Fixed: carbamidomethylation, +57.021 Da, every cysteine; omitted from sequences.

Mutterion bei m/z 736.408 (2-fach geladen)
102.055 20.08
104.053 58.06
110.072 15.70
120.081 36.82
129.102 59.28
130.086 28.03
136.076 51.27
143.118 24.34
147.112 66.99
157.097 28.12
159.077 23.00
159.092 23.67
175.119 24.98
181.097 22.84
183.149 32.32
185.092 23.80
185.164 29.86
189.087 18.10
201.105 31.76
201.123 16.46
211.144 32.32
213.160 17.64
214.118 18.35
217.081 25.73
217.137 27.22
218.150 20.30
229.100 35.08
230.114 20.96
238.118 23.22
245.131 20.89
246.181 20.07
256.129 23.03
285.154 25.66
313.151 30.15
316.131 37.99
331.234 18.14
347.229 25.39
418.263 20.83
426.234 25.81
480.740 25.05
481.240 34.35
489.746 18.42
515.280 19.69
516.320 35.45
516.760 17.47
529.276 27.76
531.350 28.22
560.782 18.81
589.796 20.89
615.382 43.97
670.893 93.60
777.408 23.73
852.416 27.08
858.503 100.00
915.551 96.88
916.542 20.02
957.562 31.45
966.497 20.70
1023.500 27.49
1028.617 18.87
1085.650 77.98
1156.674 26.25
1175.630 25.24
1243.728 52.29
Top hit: MPSAGIGDLVLATVK (confidence 90%)
Modified residues: none | Calculated monoisotopic mass: 1470.8116 Da | Matched intensity: 43% | Backbone bonds with an ion: 11 of 14 | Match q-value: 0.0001 | Order taken from the database: G7-V10
Peak annotations:
mz,ion
104.05,M immonium
129.10,y1-H2O
130.09,y1-NH3
147.11,y1
201.11,a2
229.10,b2
238.12,PSA-H2O internal
246.18,y2
256.13,PSA internal
313.15,PSAG internal
316.13,b3
347.23,y3
418.26,y4
426.23,PSAGI internal
531.35,y5
670.89,y14^2+
915.55,y9
1028.62,y10
1085.65,y11
1156.67,y12
1243.73,y13

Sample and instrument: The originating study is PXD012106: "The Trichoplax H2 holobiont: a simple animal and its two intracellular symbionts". Sample organism: Trichoplax sp. H2. Sample conditions: material: whole animals. Digestion enzyme: trypsin. Data were collected with HCD fragmentation on Q Exactive.